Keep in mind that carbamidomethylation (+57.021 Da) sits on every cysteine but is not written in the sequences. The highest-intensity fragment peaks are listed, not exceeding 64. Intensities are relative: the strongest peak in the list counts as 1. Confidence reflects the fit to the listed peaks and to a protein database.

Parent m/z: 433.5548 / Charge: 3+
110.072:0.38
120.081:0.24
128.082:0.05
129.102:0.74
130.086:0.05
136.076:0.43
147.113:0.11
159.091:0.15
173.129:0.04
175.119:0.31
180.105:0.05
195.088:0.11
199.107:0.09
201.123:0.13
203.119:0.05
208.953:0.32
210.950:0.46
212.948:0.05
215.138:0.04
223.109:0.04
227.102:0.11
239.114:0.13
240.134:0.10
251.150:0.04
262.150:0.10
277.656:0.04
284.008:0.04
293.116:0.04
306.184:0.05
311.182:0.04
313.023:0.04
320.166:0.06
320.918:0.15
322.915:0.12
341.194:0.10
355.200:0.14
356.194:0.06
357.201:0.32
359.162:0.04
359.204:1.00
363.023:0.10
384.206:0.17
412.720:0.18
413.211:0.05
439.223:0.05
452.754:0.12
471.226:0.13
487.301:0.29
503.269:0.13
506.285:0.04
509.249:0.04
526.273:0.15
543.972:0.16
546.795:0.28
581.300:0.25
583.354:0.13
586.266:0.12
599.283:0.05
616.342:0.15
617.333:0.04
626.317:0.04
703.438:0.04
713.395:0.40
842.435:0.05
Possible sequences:
* HGVYEPEKPSR, 0.99
PTMs: none
Calculated mass: 1297.6415 Da
Intensity explained: 48%
Cleavages seen: 9 of 10
Protein match: Fanconi anemia group M protein (FANCM, Q8IYD8)
Taxon: Homo sapiens
Neutral mass: 1297.643 Da
Residues the ladder does not order: V3-Y4
Fragment assignments:
* 110.072 = imm(H)
* 136.076 = imm(Y)
* 175.119 = y1
* 180.105 = y3++
* 195.088 = b2
* 199.107 = int(EP-CO)
* 227.102 = int(EP)
* 262.150 = y2
* 341.194 = y3-H2O
* 355.200 = int(PEK)
* 357.201 = y6++
* 359.204 = y3
* 412.720 = y7-H2O++
* 413.211 = y7-NH3++
* 487.301 = y4
* 581.300 = y10++
* 586.266 = b5
* 616.342 = y5
* 713.395 = y6
* 842.435 = y7

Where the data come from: Taxon: Homo sapiens. Ion dissociation was performed by HCD.